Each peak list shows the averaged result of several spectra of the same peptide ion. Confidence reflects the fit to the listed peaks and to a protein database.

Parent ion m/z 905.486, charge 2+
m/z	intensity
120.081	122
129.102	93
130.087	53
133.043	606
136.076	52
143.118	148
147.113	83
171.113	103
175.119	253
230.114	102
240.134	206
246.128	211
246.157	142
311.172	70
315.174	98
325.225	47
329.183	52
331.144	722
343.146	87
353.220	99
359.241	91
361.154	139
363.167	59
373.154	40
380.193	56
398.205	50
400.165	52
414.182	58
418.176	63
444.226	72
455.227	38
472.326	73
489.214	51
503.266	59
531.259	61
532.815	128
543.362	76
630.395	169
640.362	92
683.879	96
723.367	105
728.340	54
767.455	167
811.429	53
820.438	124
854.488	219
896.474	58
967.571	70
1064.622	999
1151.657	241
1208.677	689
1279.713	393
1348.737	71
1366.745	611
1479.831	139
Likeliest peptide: GIC[Carbamidomethyl]LSAGSPLSHSALIAR - 99%
Mods: carbamidomethylation on C3
Molecular formula: C77H132N24O24S
Monoisotopic mass: 1808.9567 Da
Matched intensity: 79%
Order taken from the database: G1-I2
Identified fragments:
- 1064.622: y10
- 331.144: b3
- 1208.677: y12
- 1366.745: y14
- 133.043: immonium C(cam)
- 1279.713: y13
- 175.119: y1
- 1151.657: y11
- 854.488: y8
- 630.395: y6
- 767.455: y7
- 143.118: a2
- 246.157: y2
- 361.154: C[Carbamidomethyl]LS internal
- 1479.831: y15
- 532.815: y10(2+)
- 820.438: y16(2+)
- 171.113: b2
- 683.879: y14(2+)
- 640.362: y13(2+)
- 359.241: y3
- 343.146: C[Carbamidomethyl]LS-H2O internal
- 543.362: y5
- 472.326: y4
- 444.226: b4
- 1348.737: y14-H2O
- 967.571: y9
- 531.259: b5
- 503.266: a5
- 728.340: b8-H2O
- 811.429: y16-H2O(2+)
- 329.183: LSAG internal

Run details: Organism(s): Escherichia coli. The technique used to fragment the peptides was HCD.